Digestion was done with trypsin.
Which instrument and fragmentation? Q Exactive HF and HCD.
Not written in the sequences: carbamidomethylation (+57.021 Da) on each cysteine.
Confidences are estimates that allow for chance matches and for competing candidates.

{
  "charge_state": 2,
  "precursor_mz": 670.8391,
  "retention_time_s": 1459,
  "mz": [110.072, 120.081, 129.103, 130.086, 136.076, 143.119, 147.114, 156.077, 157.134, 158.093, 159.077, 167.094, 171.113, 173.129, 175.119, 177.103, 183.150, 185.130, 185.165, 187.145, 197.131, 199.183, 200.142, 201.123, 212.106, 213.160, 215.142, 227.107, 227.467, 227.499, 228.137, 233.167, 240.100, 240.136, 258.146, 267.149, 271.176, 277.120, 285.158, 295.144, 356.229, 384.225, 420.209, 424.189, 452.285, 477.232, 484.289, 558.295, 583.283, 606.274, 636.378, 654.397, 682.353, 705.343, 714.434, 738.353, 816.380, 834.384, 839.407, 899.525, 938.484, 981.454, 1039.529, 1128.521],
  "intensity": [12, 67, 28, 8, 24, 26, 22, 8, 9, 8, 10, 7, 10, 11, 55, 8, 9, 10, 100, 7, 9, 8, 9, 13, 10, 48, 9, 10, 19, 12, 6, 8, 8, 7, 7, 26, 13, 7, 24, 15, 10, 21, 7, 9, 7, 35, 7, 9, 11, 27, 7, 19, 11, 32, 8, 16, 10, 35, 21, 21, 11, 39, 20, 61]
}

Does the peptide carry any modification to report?
Negative.

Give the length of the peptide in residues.
Length: 12 residues.

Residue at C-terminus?
Residue: lysine (K).

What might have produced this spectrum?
{"VIFFEVEGGTDK": 0.99}

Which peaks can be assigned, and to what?
y1+ 147.11
y4+ 420.21
y5+ 477.23
y6+ 606.27
y7+ 705.34
y8+ 834.38
y9+ 981.45
y10+ 1128.52
b2+ 213.16
y1-H2O+ 129.10
y1-NH3+ 130.09
y8-H2O+ 816.38
a2+ 185.17
int GT 159.08
int FF-CO 267.15
int FE 277.12
int FF 295.14
int FFE 424.19
immonium F 120.08

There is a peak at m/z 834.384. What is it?
The ion y8+ accounts for m/z 834.384: the last 8 residues (EVEGGTDK), charge 1+.

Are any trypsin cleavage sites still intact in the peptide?
No.

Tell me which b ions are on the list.
b2.

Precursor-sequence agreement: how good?
Against the calculated m/z of 670.8403, the error is -1.7 ppm.